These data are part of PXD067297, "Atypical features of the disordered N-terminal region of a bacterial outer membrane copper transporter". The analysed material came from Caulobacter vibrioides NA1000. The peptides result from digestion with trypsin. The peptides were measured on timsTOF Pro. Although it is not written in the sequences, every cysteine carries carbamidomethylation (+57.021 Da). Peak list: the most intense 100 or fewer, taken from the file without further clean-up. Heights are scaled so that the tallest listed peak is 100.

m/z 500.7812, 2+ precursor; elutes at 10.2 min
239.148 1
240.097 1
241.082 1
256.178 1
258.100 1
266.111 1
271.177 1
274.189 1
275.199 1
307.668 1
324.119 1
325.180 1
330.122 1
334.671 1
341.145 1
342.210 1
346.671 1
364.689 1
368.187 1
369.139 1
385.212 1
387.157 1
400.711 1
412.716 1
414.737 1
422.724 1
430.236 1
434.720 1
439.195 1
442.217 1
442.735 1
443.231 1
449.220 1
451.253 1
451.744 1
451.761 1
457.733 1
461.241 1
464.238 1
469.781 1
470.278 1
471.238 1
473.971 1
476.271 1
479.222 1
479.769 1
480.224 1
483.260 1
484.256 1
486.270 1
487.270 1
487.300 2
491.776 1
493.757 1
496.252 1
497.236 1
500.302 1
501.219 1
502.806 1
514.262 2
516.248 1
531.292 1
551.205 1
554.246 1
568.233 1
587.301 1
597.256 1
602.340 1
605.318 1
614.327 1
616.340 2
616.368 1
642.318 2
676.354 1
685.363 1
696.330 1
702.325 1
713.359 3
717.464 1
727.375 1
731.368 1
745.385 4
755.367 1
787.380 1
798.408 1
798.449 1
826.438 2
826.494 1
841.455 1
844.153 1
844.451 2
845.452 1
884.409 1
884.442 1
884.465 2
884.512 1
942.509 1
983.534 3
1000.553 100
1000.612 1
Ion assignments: 487.300 -> y4; 616.340 -> y5 +E; 745.385 -> y6 +E; 451.253 -> y7^2 +R; 256.178 -> b2 +VR; 514.262 -> b4 +EE; 642.318 -> b5 +Q; 713.359 -> b6 +A; 826.438 -> b7 +L; 271.177 -> y2-NH3; 342.210 -> y3-NH3; 470.278 -> y4-NH3; 727.375 -> y6-H2O; 364.689 -> y6-NH3^2; 884.465 -> y7-NH3; 442.735 -> y7-NH3^2; 239.148 -> b2-NH3; 368.187 -> b3-NH3; 496.252 -> b4-H2O; 497.236 -> b4-NH3; 696.330 -> b6-NH3; 486.270 -> a4; 614.327 -> a5; 685.363 -> a6; 798.449 -> a7; 491.776 -> p-H2O^2; 1000.553 -> p
Shortlist: {"VREEQALR": "90%"}
Molecular formula: C41H73N15O14
Calculated mass: 999.5461 Da
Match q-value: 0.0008
Organism: Caulobacter vibrioides
Observed mass: 999.548 Da